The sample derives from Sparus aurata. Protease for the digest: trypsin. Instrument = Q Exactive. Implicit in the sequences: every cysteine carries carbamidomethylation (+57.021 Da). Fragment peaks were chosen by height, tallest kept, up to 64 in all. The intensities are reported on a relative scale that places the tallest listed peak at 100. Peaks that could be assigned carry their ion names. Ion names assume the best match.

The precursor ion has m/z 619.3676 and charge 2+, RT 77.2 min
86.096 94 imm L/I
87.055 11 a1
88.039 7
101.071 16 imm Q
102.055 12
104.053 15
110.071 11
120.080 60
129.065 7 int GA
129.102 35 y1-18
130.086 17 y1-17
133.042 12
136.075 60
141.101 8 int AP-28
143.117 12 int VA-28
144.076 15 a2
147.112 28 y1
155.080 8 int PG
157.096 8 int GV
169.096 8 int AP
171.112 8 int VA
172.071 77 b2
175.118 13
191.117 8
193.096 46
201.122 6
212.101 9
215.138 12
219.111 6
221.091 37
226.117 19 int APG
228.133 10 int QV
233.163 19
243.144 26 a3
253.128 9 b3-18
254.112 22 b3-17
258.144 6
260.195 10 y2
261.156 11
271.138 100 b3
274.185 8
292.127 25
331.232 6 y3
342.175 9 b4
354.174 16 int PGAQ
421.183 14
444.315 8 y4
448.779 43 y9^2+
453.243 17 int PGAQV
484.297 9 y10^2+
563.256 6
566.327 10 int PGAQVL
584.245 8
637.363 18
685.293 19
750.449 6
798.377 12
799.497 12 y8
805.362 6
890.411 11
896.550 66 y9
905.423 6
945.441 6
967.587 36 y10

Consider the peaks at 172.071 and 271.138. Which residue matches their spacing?
The difference is 99.067, which corresponds to valine (V), residue mass 99.068.

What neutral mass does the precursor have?
A neutral mass of 1236.721 Da follows from (m/z − 1.00728) × 2.

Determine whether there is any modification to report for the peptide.
Nope.

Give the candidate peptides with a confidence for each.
{"NGVAPGAQVLALK": 0.99}
Apparently also in the isolation window: GYAFITYCNK (2+), giving 221.091 = b2, 261.156 = y2, 292.127 = b3, 421.183 = y3, 584.245 = y4, 685.293 = y5, 798.377 = y6, 945.441 = y7